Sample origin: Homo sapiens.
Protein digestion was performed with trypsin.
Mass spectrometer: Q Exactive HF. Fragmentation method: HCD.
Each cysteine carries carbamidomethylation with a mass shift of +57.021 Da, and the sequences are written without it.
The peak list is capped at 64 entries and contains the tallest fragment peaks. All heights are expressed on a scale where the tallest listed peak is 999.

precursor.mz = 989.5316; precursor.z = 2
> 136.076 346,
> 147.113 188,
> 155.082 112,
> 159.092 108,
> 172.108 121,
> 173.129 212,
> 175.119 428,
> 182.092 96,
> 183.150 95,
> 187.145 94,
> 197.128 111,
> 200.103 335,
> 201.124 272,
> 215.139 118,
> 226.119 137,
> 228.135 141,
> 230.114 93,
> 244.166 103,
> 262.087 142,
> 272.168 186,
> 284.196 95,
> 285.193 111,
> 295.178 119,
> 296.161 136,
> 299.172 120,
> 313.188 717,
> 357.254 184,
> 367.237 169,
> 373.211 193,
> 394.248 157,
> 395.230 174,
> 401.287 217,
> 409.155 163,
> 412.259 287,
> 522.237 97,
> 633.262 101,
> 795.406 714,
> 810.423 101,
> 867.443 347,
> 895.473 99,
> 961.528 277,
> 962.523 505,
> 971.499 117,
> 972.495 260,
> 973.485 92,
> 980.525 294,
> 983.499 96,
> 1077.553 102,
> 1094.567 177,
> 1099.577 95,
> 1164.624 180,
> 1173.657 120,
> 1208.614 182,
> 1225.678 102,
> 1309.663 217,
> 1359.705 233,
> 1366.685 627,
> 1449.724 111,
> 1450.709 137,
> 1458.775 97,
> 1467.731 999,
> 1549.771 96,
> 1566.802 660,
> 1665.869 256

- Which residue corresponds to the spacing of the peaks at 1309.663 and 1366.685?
  Between the peaks lies a gap of 57.022, matching glycine (G), for which the residue mass is 57.021.

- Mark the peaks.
  175.119 [y1+ +R] | 401.287 [y3+ +LL] | 810.423 [y6+ +YMD] | 867.443 [y7+ +G] | 980.525 [y8+ +L] | 1094.567 [y9+ +N] | 1208.614 [y10+ +N] | 1309.663 [y11+ +T] | 1366.685 [y12+ +G] | 1467.731 [y13+ +T] | 1566.802 [y14+ +V] | 1665.869 [y15+ +V] | 200.103 [b2+ +QA] | 313.188 [b3+ +L] | 412.259 [b4+ +V] | 962.523 [y8-H2O+] | 1077.553 [y9-NH3+] | 1449.724 [y13-H2O+] | 1450.709 [y13-NH3+] | 1549.771 [y14-NH3+] | 182.092 [b2-H2O+] | 295.178 [b3-H2O+] | 296.161 [b3-NH3+] | 394.248 [b4-H2O+] | 395.230 [b4-NH3+] | 172.108 [a2+] | 285.193 [a3+] | 173.129 [int(VT-CO)] | 201.124 [int(VT)] | 228.135 [int(NL)] | 284.196 [int(ALV)] | 136.076 [immonium Y]

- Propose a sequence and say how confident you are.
  QALVVTGTNNLGYMDLLR (0.99)

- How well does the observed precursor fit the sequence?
  The calculated m/z comes out at 989.5249, for an error of +6.7 ppm.

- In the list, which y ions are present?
  y1, y3, y6, y7, y8, y9, y10, y11, y12, y13, y14 and y15.

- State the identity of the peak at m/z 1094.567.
  m/z 1094.567 represents y9+, namely the last 9 residues (NLGYMDLLR), charge 1+.

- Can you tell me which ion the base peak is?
  m/z 1467.731 represents y13+, namely the last 13 residues (TGTNNLGYMDLLR), charge 1+.